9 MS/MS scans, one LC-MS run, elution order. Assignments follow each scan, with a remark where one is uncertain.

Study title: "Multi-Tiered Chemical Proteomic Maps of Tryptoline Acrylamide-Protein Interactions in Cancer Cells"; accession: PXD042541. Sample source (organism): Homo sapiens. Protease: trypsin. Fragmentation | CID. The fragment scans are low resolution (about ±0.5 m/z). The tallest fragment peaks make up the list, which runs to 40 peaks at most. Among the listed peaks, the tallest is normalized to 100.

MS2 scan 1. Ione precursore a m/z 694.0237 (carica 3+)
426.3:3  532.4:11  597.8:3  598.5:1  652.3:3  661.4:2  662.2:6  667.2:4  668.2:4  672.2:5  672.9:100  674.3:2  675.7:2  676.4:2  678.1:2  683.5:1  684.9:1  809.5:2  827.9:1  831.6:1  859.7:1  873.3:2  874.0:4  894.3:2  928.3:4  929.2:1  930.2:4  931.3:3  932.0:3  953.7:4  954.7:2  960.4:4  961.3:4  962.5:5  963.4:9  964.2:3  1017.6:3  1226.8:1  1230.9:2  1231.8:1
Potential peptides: none found
Observed mass: 2079.049 Da

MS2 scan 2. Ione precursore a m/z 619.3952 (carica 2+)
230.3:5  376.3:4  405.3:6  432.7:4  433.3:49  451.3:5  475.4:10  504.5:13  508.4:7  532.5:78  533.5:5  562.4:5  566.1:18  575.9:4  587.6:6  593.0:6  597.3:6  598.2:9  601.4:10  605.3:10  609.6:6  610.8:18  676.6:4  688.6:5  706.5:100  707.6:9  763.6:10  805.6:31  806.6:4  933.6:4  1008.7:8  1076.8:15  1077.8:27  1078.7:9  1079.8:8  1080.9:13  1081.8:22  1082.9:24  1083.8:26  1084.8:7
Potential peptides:
#1 [+304.2071]-AGPLSGK[+304.2071] [possible, 40%]
#2 [+304.2071]-ASVAPGK[+304.2071] [unlikely, 20%]
#3 other [possible, 40%]
The evidence is split between these peptides.
Observed mass: 1236.776 Da
Matched peaks for the leading candidate:
b1+ 376.3
a2+ 405.3
b2+ 433.3
y1+ 451.3
y2+ 508.4
y5+ 805.6
y5+ M+1 806.6

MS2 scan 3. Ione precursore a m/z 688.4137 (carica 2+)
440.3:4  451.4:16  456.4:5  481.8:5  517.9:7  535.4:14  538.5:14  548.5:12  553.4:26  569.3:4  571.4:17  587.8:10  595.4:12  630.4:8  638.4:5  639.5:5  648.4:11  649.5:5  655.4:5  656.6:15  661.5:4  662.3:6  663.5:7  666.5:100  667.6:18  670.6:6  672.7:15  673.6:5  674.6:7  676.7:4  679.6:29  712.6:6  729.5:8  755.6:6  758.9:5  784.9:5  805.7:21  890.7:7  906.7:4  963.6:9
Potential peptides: unknown
Observed mass: 1374.813 Da

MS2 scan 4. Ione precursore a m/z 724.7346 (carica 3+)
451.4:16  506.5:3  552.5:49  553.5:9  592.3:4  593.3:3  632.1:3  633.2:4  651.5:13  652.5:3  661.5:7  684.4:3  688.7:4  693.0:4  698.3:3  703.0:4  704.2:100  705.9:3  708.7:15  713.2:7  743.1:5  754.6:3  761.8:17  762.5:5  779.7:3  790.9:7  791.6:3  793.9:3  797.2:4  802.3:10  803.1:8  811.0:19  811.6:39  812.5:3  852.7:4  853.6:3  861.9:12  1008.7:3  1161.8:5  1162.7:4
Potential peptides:
#1 [+304.2071]-C[+57.0215]PENGFWVVQLSK[+304.2071] [possible, 60%]
#2 other [possible, 40%]
Observed mass: 2171.182 Da
Matched peaks:
y1+ 451.4
y3+ 651.5
y3+ M+1 652.5
y9++ 684.4
b10++ 761.8
y4-NH3+ 762.5
y4+ 779.7
b12++ 861.9

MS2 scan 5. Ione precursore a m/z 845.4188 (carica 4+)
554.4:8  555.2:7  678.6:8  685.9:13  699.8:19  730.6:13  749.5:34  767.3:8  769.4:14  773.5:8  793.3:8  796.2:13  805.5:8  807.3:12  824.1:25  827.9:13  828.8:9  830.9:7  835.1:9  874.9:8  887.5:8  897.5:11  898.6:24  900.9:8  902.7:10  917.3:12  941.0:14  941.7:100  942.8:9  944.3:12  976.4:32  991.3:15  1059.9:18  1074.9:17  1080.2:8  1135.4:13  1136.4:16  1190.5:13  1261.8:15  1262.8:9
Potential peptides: no reliable match
Observed mass: 3377.646 Da

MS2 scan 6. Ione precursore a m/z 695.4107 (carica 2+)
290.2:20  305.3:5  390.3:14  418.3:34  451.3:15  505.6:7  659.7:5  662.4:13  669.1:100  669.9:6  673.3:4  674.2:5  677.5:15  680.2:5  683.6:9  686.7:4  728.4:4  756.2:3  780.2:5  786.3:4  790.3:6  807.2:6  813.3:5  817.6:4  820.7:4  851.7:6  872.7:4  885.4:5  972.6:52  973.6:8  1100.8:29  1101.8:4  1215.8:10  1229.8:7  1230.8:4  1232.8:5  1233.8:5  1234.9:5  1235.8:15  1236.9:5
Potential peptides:
#1 [+304.2071]-LPFPIIDDR [likely, 65%]
#2 other [unlikely, 35%]
Observed mass: 1388.807 Da
Matched peaks:
y2+ 290.2
a1+ 390.3
b1+ 418.3
b3+ 662.4
precursor-H2O++ 686.7
y6+ 728.4
b5+ 872.7
y8+ 972.6
y8+ M+1 973.6
b7+ 1100.8
b7+ M+1 1101.8
b8+ 1215.8

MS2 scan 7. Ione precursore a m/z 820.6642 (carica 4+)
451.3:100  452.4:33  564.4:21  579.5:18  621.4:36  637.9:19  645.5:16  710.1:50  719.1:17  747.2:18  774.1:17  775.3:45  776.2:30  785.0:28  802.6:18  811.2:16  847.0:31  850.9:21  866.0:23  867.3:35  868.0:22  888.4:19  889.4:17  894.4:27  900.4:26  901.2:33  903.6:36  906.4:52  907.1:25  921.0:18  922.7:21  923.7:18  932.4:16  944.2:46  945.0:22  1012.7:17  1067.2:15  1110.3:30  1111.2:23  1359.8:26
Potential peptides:
#1 [+304.2071]-EITTSPQIM[+15.9949]DDC[+57.0215]YYQGHILNEK[+304.2071] [possible, 55%]
#2 other [possible, 45%]
Observed mass: 3278.628 Da
Matched peaks:
y1+ 451.3
y1+ M+1 452.4
y10++ 785.0
y12++ 922.7
y15++ 1110.3

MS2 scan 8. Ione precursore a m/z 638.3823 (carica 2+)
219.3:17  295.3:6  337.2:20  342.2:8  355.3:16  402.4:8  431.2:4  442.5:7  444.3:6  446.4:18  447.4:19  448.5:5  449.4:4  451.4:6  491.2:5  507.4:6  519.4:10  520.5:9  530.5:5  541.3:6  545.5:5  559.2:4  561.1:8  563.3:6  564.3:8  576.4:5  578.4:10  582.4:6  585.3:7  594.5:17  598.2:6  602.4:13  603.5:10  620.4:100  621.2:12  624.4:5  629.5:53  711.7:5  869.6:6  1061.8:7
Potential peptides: unidentified
Observed mass: 1274.750 Da

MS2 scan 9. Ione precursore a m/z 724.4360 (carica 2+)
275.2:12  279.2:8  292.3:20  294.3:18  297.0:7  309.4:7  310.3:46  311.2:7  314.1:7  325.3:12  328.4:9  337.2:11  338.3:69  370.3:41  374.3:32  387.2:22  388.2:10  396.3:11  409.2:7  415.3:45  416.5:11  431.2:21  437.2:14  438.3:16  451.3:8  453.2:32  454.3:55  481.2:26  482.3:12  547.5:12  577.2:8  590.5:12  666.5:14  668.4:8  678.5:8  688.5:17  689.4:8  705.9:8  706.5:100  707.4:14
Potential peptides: none found
Observed mass: 1446.857 Da